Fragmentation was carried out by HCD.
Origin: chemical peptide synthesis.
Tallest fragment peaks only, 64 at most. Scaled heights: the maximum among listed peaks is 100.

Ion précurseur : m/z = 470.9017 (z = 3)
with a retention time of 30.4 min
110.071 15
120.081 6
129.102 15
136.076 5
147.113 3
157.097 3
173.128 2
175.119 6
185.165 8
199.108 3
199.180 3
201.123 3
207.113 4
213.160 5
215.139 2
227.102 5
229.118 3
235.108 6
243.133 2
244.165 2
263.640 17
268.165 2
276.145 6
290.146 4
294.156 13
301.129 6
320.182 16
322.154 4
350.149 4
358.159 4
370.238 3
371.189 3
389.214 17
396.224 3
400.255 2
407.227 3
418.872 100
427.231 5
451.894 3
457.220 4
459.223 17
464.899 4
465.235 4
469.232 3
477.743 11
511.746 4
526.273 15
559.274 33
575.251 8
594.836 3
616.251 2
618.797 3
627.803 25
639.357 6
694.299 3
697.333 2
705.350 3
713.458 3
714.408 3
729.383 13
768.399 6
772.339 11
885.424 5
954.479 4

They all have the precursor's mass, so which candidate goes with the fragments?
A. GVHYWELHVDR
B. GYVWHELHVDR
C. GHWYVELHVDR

Candidate A.

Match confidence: secure, 99%
Labelled peaks: imm H = 110.071 | a2 = 129.102 | imm Y = 136.076 | b2 = 157.097 | y1 = 175.119 | internal EL-CO = 215.139 | internal EL = 243.133 | y4++ = 263.640 | b3-H2O = 276.145 | y2 = 290.146 | b3 = 294.156 | internal HY = 301.129 | y5++ = 320.182 | b5++ = 322.154 | internal YW = 350.149 | y3 = 389.214 | y9+++ = 418.872 | y10+++ = 451.894 | b4 = 457.220 | prec-H2O+++ = 464.899 | prec-H2O+++ iso1 = 465.235 | y7-NH3++ = 469.232 | y7++ = 477.743 | b8++ = 511.746 | y4 = 526.273 | y8++ = 559.274 | internal HYWE = 616.251 | b10++ = 618.797 | y9++ = 627.803 | y5 = 639.357 | y6 = 768.399 | b6 = 772.339 | b7 = 885.424 | y7 = 954.479